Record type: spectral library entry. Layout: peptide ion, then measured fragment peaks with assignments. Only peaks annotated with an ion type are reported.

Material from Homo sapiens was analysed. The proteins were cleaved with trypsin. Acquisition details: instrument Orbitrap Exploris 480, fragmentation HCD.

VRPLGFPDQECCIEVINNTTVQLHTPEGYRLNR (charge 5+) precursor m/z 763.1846
120.081 29 b2-NH3++
136.076 10 imm. Y
175.119 8 y1
201.124 11 int. TV
213.087 23 int. PD
215.139 9 int. IE-CO
228.135 8 int. IN
229.119 8 int. EV
239.115 7 int. HT
239.151 25 b2-NH3
243.134 11 int. IE
256.177 17 b2
341.146 18 int. PDQ
466.307 8 b4
470.187 8 int. PDQE
502.768 11 y8++
523.336 15 b5
553.290 15 y9++
570.296 8 b10++
621.822 21 y10++
633.663 8 y16+++
642.410 29 a6
670.404 100 b6
671.682 12 y17+++
678.365 19 y11++
709.372 21 y18+++
742.393 33 y12++
791.925 21 y13++
842.451 33 y14++
882.485 38 b8
884.464 10 y15-NH3++
892.971 24 y15++
941.485 8 y16-NH3++
949.994 29 y16++
998.514 18 y17-NH3++
1007.019 71 y17++
1010.537 17 b9
1055.057 9 y18-NH3++
1063.568 42 y18++
1113.098 13 y19++
1139.579 9 b10
1177.621 18 y20++
Probability correct: 0.99

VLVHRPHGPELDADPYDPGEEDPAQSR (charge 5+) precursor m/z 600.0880
136.076 33 imm. Y
141.103 11 int. PA-CO
155.081 17 int. GP
169.097 5 int. PA
175.120 13 y1
185.092 12 int. DP-CO
185.164 14 a2
187.072 11 int. DA
213.087 10 int. DP
213.160 12 b2
227.066 7 int. ED-H2O
233.129 13 int. PY-CO
245.077 5 int. ED
261.124 7 int. PY
262.151 15 y2
270.108 5 int. DPG
279.653 48 y5++
284.123 21 int. GPE
376.149 30 int. DPY
390.209 25 y3
399.150 8 int. DADP
413.168 8 int. PGEE
461.246 28 y4
512.932 5 b14+++
528.191 33 int. PGEED
543.242 17 y10++
552.803 5 b10-H2O++
558.298 100 y5
561.811 18 b10++
587.388 20 b5-H2O
605.385 10 b5
618.352 9 b11++
655.322 8 y6-H2O
673.324 18 y6
675.865 41 b12++
711.389 18 b13++
759.902 7 b14-H2O++
760.394 5 b14-NH3++
768.899 98 b14++
802.361 17 y7
817.428 8 b15++
839.504 10 b7
931.420 6 y8
947.974 5 b17-NH3++
956.471 19 b17++
988.444 11 y9
1085.490 11 y10
1536.762 5 b14
Probability correct: 0.99

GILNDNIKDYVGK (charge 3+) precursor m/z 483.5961
129.102 28 y1-H2O
130.086 10 y1-NH3
136.076 22 imm. Y
143.118 100 a2
147.113 14 y1
171.113 13 b2
186.125 7 y2-H2O
187.109 4 y2-NH3
200.139 4 int. LN-CO
202.081 2 int. ND-CO
204.134 25 y2
228.134 6 int. LN
230.077 9 int. ND
303.202 4 y3
344.120 3 int. NDN
403.231 2 y7-NH3++
457.202 7 int. LNDN
466.267 5 y4
468.763 2 y8++
526.276 5 y9++
574.782 3 y10-NH3++
575.279 3 y10-NH3++ iso1
581.294 7 y5
583.292 17 y10++
639.837 12 y11++
709.387 14 y6
822.462 6 y7
936.522 5 y8
1051.542 6 y9
Probability correct: 0.99

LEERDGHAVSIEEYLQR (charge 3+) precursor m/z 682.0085
136.076 30 imm. Y
175.119 54 y1
215.139 16 a2
243.135 7 b2
286.152 7 y2-NH3
416.263 9 y3
419.196 100 b7++
454.714 90 b8++
504.249 19 b9++
538.760 39 b10-H2O++
547.764 24 b10++
579.327 21 y4
643.310 10 b5
700.332 10 b6
708.370 30 y5
819.404 9 y6-H2O
837.406 80 y6
880.427 6 a8
901.452 6 y15++
908.420 17 b8
950.497 26 y7
1007.500 8 b9
1019.513 7 y8-H2O
1037.527 93 y8
1136.594 35 y9
1207.634 11 y10
Probability correct: 0.99